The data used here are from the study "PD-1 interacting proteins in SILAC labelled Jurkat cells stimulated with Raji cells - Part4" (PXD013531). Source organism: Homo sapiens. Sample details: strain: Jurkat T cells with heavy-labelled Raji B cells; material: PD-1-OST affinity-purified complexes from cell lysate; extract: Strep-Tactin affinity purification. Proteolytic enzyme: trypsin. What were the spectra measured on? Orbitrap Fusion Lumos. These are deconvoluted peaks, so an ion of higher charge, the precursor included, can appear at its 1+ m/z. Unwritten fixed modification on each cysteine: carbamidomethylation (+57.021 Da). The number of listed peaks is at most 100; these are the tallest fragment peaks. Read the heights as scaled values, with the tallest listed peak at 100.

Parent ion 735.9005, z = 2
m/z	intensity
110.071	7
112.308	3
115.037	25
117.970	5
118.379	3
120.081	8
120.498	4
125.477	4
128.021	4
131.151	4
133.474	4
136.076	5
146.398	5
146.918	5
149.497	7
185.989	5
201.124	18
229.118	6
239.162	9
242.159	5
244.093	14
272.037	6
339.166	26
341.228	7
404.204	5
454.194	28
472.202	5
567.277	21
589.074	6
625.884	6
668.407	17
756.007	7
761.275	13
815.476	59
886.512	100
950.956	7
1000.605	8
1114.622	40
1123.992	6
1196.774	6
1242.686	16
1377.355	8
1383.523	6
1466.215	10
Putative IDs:
- EVQDLAFLDVVSK(+8) (confidence 99%)
PTMs: a heavy SILAC label on K13; Chemical formula: C60[13C]6H107N13[15N]2O22; Calculated mass: 1469.7857 Da; Error: +0.5 ppm; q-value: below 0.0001; Precursor neutral mass: 1469.786 Da; Order not shown by the fragments: E1-V2, L8-V10, S12-K13
Assignments: {"242.159": "y2", "341.228": "y3", "668.407": "y6", "815.476": "y7", "886.512": "y8", "1114.622": "y10", "1242.686": "y11", "229.118": "b2", "472.202": "b4", "339.166": "b3-H2O", "454.194": "b4-H2O", "567.277": "b5-H2O", "201.124": "a2", "244.093": "QD internal", "120.081": "Imm-F"}